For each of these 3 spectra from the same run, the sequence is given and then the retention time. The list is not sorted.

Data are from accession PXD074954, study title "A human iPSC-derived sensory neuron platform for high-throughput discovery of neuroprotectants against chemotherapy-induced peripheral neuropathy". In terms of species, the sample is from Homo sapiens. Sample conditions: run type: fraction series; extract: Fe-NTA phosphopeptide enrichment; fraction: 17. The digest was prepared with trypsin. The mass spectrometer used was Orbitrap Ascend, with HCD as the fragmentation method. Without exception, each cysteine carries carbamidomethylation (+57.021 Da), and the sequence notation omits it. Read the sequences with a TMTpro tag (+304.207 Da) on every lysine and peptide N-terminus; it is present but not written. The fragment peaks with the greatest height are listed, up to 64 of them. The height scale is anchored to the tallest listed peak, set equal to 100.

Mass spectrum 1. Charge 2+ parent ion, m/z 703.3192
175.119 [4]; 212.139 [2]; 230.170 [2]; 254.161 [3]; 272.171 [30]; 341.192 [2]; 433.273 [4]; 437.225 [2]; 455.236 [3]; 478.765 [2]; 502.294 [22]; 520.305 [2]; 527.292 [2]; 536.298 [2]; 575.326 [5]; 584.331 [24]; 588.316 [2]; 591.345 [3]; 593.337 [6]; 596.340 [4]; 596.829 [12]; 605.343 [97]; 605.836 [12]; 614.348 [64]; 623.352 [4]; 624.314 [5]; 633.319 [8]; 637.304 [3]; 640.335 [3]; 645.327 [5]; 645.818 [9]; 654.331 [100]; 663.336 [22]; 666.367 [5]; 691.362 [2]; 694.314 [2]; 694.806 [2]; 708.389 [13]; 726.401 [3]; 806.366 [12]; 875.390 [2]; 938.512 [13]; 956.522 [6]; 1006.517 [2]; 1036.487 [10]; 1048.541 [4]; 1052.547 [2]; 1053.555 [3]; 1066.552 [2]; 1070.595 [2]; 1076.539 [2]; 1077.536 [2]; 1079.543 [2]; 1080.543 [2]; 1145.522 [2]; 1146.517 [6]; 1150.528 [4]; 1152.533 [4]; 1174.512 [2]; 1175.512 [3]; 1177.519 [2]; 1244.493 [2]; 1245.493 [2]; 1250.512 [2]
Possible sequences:
1. QS[Phospho]PRNS[Phospho]PR (prob. 0.99)
Fragment matches: y1 at 175.119, y2 at 272.171, y6 at 806.366, b1 at 433.273, y2-H2O at 254.161, y3-H3PO4 at 341.192, y4-H3PO4 at 455.236, y6-H3PO4 at 708.389, y7-H3PO4 at 875.390, b2-H3PO4 at 502.294, b6-H3PO4 at 1036.487, precursor-H3PO4++ at 654.331, precursor-H2O++ at 694.314, precursor-NH3++ at 694.806
Retention time: 18.0 min

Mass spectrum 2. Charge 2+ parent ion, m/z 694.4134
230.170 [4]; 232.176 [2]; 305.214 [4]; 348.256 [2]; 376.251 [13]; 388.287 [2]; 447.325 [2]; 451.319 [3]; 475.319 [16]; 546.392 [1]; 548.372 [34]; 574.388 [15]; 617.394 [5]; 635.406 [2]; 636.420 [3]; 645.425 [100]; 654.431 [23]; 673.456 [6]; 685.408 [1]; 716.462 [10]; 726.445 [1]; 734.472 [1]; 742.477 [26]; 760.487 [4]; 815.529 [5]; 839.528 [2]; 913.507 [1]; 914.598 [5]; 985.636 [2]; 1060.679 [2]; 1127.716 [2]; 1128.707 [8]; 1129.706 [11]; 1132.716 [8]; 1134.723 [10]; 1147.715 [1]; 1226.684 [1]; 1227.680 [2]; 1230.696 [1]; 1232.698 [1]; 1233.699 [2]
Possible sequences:
1. AVVVS[Phospho]PK (prob. 0.99)
Fragment matches: y1 at 451.319, y2 at 548.372, y5 at 913.507, b1 at 376.251, b2 at 475.319, b3 at 574.388, b4 at 673.456, y3-H3PO4 at 617.394, y4-H3PO4 at 716.462, y5-H3PO4 at 815.529, y6-H3PO4 at 914.598, b5-H3PO4 at 742.477, b6-H3PO4 at 839.528, a1 at 348.256, a2 at 447.325, a3 at 546.392, precursor-H3PO4++ at 645.425, precursor-H2O++ at 685.408, cleaved tag at 305.214
Retention time: 43.1 min

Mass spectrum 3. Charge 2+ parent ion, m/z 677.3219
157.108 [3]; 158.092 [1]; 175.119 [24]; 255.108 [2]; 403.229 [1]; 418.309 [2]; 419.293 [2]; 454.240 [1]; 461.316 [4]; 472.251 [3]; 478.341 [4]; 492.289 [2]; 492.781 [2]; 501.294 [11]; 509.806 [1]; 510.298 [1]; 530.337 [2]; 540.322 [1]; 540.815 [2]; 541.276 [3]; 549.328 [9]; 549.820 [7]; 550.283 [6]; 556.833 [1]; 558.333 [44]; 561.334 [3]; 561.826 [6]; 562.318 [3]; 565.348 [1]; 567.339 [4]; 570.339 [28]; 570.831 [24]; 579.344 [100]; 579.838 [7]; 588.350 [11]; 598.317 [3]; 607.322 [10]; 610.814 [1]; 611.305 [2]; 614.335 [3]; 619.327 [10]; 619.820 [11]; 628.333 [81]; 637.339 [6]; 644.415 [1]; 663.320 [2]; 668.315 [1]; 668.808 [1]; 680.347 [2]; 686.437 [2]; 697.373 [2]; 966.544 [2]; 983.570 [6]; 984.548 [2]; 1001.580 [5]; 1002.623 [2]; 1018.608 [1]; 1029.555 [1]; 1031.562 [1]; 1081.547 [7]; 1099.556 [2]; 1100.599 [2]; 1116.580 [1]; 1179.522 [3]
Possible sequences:
1. RS[Phospho]RS[Phospho]IDR (prob. 0.99)
Fragment matches: y1 at 175.119, y3 at 403.229, b1 at 461.316, b6 at 1179.522, y1-H2O at 157.108, y1-NH3 at 158.092, y4-H3PO4 at 472.251, b2-H3PO4 at 530.337, b3-H3PO4 at 686.437, b6-H3PO4 at 1081.547, b6-H3PO4++ at 541.276, precursor-H3PO4++ at 628.333, precursor-H2O++ at 668.315, precursor-NH3++ at 668.808
Retention time: 19.2 min